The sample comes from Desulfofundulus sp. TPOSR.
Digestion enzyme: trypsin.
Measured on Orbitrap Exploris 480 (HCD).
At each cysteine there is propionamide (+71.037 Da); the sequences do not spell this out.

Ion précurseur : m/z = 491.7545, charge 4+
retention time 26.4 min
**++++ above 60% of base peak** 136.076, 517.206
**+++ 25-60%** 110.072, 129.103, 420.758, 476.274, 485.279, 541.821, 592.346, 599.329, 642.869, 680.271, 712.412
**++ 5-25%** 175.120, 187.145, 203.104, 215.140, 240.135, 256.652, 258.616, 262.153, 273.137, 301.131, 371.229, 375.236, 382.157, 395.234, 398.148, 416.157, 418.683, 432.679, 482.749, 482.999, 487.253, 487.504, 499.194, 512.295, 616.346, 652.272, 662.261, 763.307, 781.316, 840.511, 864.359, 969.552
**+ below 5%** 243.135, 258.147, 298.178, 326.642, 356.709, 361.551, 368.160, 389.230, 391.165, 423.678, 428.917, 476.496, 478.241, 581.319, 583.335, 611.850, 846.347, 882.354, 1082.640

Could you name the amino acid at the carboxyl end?
That is arginine (R).

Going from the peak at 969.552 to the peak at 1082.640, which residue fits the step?
The two peaks differ by 113.088; this matches leucine or isoleucine (L/I), residue mass 113.084.

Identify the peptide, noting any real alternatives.
HYDTYTTIEKISHLSR (confidence 99%)

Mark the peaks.
immonium Y: 136.076
b4: 517.206
y5: 599.329
y10 2+: 592.346
y6: 712.412
y8 2+: 485.279
immonium H: 110.072
y9 2+: 541.821
y11 2+: 642.869
y8-H2O 2+: 476.274
y7 2+: 420.758
b5: 680.271
internal-TI-CO: 187.145
b4-H2O: 499.194
y8: 969.552
y3: 375.236
y7: 840.511
internal-EK-H2O: 240.135
y4: 512.295
b2: 301.131
b6-H2O: 763.307
b5-H2O: 662.261
b3: 416.157
y2: 262.153
internal-TI: 215.140
prec-NH3 4+: 487.504
prec-H2O 4+: 487.253
b3-H2O: 398.148
a5: 652.272
b7-H2O 2+: 432.679
y1: 175.120
y4 2+: 256.652
a2: 273.137
y10 3+: 395.234
b7-H2O: 864.359
internal-TT: 203.104
internal-IEK: 371.229
b6-H2O 2+: 382.157
b6: 781.316
y10-H2O 2+: 583.335
internal-EK: 258.147
y9 3+: 361.551
b6 2+: 391.165
y6 2+: 356.709
y11 3+: 428.917
y9: 1082.640
internal-IE: 243.135
y5-H2O: 581.319

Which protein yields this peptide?
DRTGG domain-containing protein (SAMN02745219_01242, A0A1M6EMC6, Desulfofundulus thermosubterraneus), residues 303 to 318.